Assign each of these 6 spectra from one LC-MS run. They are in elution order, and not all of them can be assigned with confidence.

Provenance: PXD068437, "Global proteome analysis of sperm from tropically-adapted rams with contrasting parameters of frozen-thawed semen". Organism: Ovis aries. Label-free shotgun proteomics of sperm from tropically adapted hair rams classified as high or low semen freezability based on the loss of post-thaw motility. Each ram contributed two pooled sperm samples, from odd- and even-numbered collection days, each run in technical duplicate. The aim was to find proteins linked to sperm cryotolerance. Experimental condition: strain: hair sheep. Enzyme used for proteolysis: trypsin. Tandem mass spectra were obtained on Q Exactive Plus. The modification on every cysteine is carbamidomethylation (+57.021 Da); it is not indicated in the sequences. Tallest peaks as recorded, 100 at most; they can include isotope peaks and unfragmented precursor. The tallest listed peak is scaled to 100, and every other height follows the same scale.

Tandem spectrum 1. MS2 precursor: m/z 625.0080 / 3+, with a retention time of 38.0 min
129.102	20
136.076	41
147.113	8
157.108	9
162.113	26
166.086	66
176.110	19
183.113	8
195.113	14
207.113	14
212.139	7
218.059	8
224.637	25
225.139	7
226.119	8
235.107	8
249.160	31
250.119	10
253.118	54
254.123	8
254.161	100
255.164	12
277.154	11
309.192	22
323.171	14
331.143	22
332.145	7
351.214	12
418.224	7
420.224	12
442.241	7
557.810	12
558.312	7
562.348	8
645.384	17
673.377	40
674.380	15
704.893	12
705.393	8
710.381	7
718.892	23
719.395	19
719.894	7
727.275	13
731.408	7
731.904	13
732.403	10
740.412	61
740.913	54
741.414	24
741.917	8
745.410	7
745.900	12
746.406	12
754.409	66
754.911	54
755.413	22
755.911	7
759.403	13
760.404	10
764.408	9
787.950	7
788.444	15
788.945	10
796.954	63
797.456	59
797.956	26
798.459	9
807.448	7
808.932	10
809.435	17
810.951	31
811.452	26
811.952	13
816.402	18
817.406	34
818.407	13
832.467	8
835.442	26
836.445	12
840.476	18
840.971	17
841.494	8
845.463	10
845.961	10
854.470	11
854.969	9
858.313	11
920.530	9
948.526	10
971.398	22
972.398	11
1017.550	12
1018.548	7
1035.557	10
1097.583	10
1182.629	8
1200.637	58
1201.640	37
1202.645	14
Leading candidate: RPPPPQPSTRPPQALSF (confidence 99%)
Error: +0.8 ppm | Observed mass: 1872.002 Da
Matched peaks:
166.086,y1
176.110,b3^2+
195.113,internal PP
224.637,b4^2+
225.139,b4^2+ isotope
226.119,internal PQ
235.107,y2-18
253.118,y2
254.123,y2 isotope
254.161,b2
255.164,b2 isotope
323.171,internal PPQ
351.214,b3
420.224,internal PPPQ
442.241,internal PSTR
557.810,b10^2+
558.312,b10^2+ isotope
645.384,a6
673.377,b6
674.380,b6 isotope
710.381,b13-17^2+
718.892,b13^2+
719.395,b13^2+ isotope
719.894,b13^2+ 2nd isotope
745.410,b14-18^2+
745.900,b14-17^2+
746.406,b14-17^2+ isotope
754.409,b14^2+
754.911,b14^2+ isotope
755.413,b14^2+ 2nd isotope
755.911,b14^2+ 3rd isotope
759.403,y7
760.404,y7 isotope
810.951,b15^2+
811.452,b15^2+ isotope
811.952,b15^2+ 2nd isotope
845.463,b16-18^2+
845.961,b16-18^2+ isotope
854.470,b16^2+
854.969,b16^2+ isotope
1097.583,b10-17
1182.629,y11-18
1200.637,y11
1201.640,y11 isotope
1202.645,y11 2nd isotope

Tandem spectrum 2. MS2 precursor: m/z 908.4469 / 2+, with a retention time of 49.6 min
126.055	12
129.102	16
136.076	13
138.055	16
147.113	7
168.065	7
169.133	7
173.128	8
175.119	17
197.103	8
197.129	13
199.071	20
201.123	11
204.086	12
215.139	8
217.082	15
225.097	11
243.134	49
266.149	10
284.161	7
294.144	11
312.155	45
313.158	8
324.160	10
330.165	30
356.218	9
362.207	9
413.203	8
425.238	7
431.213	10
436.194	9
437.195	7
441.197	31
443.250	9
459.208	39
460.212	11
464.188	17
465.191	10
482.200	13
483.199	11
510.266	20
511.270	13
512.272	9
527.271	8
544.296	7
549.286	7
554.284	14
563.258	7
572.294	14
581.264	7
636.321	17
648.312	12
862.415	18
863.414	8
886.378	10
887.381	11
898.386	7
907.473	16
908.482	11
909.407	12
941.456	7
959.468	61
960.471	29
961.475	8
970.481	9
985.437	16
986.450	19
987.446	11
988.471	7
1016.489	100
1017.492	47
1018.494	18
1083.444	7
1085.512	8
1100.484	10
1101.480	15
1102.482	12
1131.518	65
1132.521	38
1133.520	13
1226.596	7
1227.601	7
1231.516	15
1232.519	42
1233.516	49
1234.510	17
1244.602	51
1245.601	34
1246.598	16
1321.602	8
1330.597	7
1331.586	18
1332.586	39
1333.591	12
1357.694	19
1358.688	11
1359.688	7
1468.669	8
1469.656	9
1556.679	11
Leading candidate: ESLEIIDGPPESS(+27.99)SSLK (confidence 30%) / ESLEIIDGPPESSS(+27.99)SLK (confidence 30%) / ESLEIIDGPPESSSS(+27.99)LK (confidence 30%)
Too few site-determining ions to place the modification firmly.
Observed mass: 1814.879 Da
Matched peaks (best match):
129.102,y1-18
147.113,y1
173.128,internal SL-28
199.071,b2-18
201.123,internal SL
215.139,internal LE-28
217.082,b2
243.134,internal LE
312.155,b3-18
313.158,b3-18 isotope
330.165,b3
356.218,internal LEI
431.213,a4
441.197,b4-18
443.250,internal SLEI
459.208,b4
460.212,b4 isotope
544.296,a5
549.286,y5
554.284,b5-18
572.294,b5
636.321,y6
862.415,y8
863.414,y8 isotope
941.456,y9-18
959.468,y9
960.471,y9 isotope
961.475,y9 2nd isotope
1016.489,y10
1017.492,y10 isotope
1018.494,y10 2nd isotope
1131.518,y11
1132.521,y11 isotope
1133.520,y11 2nd isotope
1226.596,y12-18
1227.601,y12-18 isotope
1244.602,y12
1245.601,y12 isotope
1246.598,y12 2nd isotope
1357.694,y13
1358.688,y13 isotope
1359.688,y13 2nd isotope
1469.656,b14

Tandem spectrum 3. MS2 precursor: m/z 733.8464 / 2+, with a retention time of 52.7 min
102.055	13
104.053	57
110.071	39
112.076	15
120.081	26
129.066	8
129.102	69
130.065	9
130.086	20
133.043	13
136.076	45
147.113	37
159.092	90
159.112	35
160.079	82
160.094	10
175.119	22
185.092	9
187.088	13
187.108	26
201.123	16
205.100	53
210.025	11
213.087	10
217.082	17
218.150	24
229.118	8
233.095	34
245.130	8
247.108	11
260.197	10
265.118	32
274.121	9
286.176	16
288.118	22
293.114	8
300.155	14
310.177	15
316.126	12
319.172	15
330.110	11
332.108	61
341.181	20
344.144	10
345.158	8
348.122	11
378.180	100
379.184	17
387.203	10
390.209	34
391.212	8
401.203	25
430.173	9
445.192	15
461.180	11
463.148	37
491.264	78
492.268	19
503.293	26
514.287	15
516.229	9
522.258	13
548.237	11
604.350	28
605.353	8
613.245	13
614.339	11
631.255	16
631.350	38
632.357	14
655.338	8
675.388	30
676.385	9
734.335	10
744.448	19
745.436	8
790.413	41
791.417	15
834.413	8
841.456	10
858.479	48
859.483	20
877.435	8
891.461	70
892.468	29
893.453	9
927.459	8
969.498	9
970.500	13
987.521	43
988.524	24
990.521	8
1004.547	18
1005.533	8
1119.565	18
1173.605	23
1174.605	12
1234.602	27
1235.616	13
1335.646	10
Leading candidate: MTDDLTDAIICAK (confidence 99%)
Error: -0.7 ppm | Observed mass: 1465.678 Da
Matched peaks:
104.053,imm(M)
129.102,y1-18
130.086,y1-17
133.043,imm(C(cam))
147.113,y1
201.123,y2-17
205.100,a2
218.150,y2
233.095,b2
288.118,internal TDA
300.155,internal DAI
330.110,b3-18
332.108,internal TDD
344.144,internal DDL
345.158,internal ICA
348.122,b3
378.180,y3
379.184,y3 isotope
387.203,internal IIC
401.203,internal LTDA
445.192,internal TDDL
463.148,b4
491.264,y4
492.268,y4 isotope
604.350,y5
605.353,y5 isotope
675.388,y6
676.385,y6 isotope
790.413,y7
791.417,y7 isotope
891.461,y8
892.468,y8 isotope
987.521,y9-17
988.524,y9-17 isotope
1004.547,y9
1119.565,y10
1234.602,y11
1335.646,y12

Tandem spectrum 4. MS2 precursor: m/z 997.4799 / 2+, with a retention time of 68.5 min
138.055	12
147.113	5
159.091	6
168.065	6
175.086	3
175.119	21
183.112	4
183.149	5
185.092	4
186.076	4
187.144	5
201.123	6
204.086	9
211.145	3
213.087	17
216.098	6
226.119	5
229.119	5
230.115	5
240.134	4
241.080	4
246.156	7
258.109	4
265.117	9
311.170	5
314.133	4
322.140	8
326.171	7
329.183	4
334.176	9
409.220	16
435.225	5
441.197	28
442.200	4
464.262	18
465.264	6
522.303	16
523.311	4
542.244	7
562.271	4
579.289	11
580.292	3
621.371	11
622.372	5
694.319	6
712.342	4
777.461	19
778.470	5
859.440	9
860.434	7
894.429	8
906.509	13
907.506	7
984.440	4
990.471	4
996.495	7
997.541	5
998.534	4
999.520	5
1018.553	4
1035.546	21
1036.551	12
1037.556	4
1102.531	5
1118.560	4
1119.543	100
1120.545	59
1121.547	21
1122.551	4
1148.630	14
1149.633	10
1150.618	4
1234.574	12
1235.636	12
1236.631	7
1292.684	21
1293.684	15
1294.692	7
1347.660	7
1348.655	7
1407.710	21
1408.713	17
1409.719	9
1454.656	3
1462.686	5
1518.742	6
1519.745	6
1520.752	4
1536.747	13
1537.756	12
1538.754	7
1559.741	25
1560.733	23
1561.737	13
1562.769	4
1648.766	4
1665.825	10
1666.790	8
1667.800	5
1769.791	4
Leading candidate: LSQEEDGSLEEGVVIYAR (confidence 90%)
Error: -9.4 ppm | Observed mass: 1992.945 Da
Matched peaks:
175.119,y1
183.112,b2-18
201.123,b2
246.156,y2
311.170,b3-18
329.183,b3
409.220,y3
441.197,b4-17
442.200,b4-17 isotope
522.303,y4
523.311,y4 isotope
621.371,y5
622.372,y5 isotope
777.461,y7
778.470,y7 isotope
906.509,y8
907.506,y8 isotope
1035.546,y9
1036.551,y9 isotope
1037.556,y9 2nd isotope
1148.630,y10
1149.633,y10 isotope
1292.684,y12
1293.684,y12 isotope
1294.692,y12 2nd isotope
1407.710,y13
1408.713,y13 isotope
1409.719,y13 2nd isotope
1454.656,b14-18
1518.742,y14-18
1519.745,y14-18 isotope
1520.752,y14-18 2nd isotope
1536.747,y14
1537.756,y14 isotope
1538.754,y14 2nd isotope
1648.766,y15-17

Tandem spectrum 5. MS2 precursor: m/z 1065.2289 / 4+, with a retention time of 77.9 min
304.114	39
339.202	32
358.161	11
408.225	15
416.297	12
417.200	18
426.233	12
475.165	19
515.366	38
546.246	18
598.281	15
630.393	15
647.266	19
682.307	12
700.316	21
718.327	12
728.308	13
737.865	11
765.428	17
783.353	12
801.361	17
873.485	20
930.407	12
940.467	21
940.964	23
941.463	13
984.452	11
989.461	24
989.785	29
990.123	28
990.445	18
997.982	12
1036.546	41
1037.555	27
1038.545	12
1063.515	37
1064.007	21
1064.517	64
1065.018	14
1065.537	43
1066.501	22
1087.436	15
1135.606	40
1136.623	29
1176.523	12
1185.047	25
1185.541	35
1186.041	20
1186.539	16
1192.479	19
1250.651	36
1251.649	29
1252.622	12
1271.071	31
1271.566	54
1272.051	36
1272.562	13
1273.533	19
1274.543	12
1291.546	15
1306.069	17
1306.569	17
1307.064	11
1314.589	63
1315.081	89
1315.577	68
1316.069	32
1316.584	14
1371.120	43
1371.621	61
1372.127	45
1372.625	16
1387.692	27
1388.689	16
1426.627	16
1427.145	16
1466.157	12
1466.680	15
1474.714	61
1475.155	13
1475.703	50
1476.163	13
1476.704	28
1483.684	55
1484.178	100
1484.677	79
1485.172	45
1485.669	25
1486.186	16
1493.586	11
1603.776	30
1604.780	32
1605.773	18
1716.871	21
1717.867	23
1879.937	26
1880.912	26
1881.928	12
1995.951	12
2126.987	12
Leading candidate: STDLETATEEDVPQLSGDNEMDYLESHDVYNEDVLKR isolated at M+1 (confidence 99%)
Observed mass: 4256.886 Da (M+1 peak)
Matched peaks:
304.114,b3
339.202,internal PQL
358.161,internal DLE
416.297,y3
417.200,b4
426.233,internal PQLS
475.165,internal TEED
515.366,y4
546.246,b5
598.281,internal PQLSGD
630.393,y5
700.316,b7-18
718.327,b7
737.865,y12^2+
801.361,b8-18
873.485,y7
930.407,b9-18
940.467,y15^2+
940.964,y15^2+ isotope
941.463,y15^2+ 2nd isotope
989.461,y25^3+
997.982,y16^2+
1036.546,y8
1037.555,y8 isotope
1063.515,y17^2+
1064.007,y17^2+ isotope
1135.606,y9
1176.523,y19-17^2+
1185.047,y19^2+
1185.541,y19^2+ isotope
1186.041,y19^2+ 2nd isotope
1186.539,y19^2+ 3rd isotope
1192.479,b11
1250.651,y10
1251.649,y10 isotope
1271.071,y21^2+
1271.566,y21^2+ isotope
1273.533,b12-18
1274.543,b12-18 isotope
1291.546,b12
1306.069,y22-17^2+
1306.569,y22-17^2+ isotope
1307.064,y22-17^2+ 2nd isotope
1314.589,y22^2+
1315.081,y22^2+ isotope
1315.577,y22^2+ 2nd isotope
1316.069,y22^2+ 3rd isotope
1371.120,y23^2+
1371.621,y23^2+ isotope
1372.127,y23^2+ 2nd isotope
1372.625,y23^2+ 3rd isotope
1387.692,y11
1388.689,y11 isotope
1426.627,y24-17^2+
1474.714,y12
1475.155,y25-17^2+
1483.684,y25^2+
1484.178,y25^2+ isotope
1484.677,y25^2+ 2nd isotope
1485.172,y25^2+ 3rd isotope
1603.776,y13
1604.780,y13 isotope
1605.773,y13 2nd isotope
1716.871,y14
1717.867,y14 isotope
1879.937,y15

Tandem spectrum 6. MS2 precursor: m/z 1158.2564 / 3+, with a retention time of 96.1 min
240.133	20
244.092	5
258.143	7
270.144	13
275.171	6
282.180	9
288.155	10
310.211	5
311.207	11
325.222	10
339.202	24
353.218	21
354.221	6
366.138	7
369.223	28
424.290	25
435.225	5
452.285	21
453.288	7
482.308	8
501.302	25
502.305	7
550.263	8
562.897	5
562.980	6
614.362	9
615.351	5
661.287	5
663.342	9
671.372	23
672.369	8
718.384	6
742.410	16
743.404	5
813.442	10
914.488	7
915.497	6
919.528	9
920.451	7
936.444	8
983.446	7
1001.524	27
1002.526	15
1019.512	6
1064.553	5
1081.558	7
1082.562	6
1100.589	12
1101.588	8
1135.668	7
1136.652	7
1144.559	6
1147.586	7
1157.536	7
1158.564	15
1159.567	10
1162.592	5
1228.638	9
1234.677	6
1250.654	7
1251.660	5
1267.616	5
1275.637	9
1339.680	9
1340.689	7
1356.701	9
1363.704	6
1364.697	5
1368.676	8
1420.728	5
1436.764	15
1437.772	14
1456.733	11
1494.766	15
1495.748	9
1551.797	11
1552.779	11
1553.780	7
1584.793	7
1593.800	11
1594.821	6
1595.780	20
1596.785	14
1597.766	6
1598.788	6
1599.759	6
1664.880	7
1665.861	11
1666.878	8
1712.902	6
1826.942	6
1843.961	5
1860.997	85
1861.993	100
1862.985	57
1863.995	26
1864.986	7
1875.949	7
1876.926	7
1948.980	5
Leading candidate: SSIFYQQELPDSHLIQEVQQVSTAAGPLEQK isolated at M+2 (confidence 99%)
Observed mass: 3471.747 Da (M+2 peak)
Matched peaks:
258.143,y2-17
270.144,b3-18
275.171,y2
288.155,b3
339.202,internal AGPL
435.225,b4
550.263,internal PDSHL
614.362,y5
663.342,internal PDSHLI
671.372,y6
672.369,y6 isotope
742.410,y7
813.442,y8
914.488,y9
915.497,y9 isotope
983.446,b8
1001.524,y10
1002.526,y10 isotope
1100.589,y11
1101.588,y11 isotope
1228.638,y12
1339.680,y13-17
1340.689,y13-17 isotope
1356.701,y13
1584.793,y15
1598.788,b29^2+
1712.902,y16